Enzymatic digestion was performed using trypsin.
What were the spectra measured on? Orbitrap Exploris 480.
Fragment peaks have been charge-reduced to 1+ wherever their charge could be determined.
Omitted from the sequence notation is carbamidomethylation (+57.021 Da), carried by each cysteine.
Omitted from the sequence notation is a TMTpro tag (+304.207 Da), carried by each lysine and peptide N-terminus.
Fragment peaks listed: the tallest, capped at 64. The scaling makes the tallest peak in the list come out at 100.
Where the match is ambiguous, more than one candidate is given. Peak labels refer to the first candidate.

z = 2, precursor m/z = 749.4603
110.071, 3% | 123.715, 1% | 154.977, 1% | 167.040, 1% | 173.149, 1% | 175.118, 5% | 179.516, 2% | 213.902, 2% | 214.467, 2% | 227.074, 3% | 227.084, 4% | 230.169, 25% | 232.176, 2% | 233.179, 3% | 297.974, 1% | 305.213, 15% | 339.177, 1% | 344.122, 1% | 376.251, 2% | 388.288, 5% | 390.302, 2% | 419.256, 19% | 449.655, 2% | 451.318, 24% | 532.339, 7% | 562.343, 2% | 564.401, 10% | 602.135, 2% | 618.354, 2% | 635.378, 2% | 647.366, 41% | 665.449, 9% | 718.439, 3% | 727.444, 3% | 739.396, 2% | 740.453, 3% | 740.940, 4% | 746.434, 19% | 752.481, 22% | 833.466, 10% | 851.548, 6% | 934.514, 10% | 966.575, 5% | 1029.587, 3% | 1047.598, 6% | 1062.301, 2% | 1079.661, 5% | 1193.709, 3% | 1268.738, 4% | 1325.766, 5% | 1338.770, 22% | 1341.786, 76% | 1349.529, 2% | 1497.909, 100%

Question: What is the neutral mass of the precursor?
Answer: Neutral mass: 1496.906 Da; formula: (m/z − 1.00728) × 2.

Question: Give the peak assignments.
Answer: 305.21 = whole tag, 419.26 = b1, 451.32 = y1, 532.34 = b2, 564.40 = y2, 647.37 = b3, 665.45 = y3, 718.44 = a4, 740.45 = parent-18^2+, 740.94 = parent-17^2+, 746.43 = b4, 752.48 = y4, 833.47 = b5, 851.55 = y5, 934.51 = b6, 966.58 = y6, 1029.59 = b7-18, 1047.60 = b7, 1079.66 = y7, 1497.91 = parent

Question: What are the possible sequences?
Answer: NLDVSTLK (99%)

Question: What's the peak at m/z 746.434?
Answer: That peak, m/z 746.434, is b4: the first 4 residues (NLDV), charge 1+.

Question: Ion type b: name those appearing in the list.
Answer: b1, b2, b3, b4, b5, b6 and b7.